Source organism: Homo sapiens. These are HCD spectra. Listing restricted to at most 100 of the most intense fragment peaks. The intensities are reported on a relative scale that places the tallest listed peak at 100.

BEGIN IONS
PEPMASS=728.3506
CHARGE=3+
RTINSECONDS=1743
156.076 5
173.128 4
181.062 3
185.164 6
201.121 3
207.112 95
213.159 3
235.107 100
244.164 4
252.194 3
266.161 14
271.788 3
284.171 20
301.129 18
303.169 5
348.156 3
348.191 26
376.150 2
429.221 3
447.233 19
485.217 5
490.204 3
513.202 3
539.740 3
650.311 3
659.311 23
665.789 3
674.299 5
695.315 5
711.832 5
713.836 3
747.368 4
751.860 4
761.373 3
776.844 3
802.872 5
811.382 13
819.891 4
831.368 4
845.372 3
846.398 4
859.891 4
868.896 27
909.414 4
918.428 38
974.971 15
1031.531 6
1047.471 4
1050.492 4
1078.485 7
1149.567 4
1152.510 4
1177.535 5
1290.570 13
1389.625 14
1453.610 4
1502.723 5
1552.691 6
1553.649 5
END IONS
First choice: SFIVDQANRPHC[+57.0215]VPDYHK, confident
PTMs: carbamidomethylation on C12
Formula: C96H143N29O28S
Backbone bonds with an ion: 10 of 17
Source protein: Zyxin (ZYX, Q15942)
Residues: 481-498
Taxon: Homo sapiens
Labelled peaks: 185.164 internal-IV-CO | 207.112 a2 | 213.159 internal-IV | 235.107 b2 | 266.161 y2-H2O | 284.171 y2 | 301.129 internal-YH | 348.191 b3 | 376.150 internal-PDY | 429.221 y3-H2O | 447.233 y3 | 659.311 y5 | 711.832 y11^2 | 747.368 y12^2 | 761.373 b7 | 802.872 b14-NH3^2 | 811.382 y13^2 | 859.891 b15-H2O^2 | 868.896 b15^2 | 909.414 y15-H2O^2 | 918.428 y7 | 974.971 y16^2 | 1031.531 b9 | 1152.510 y9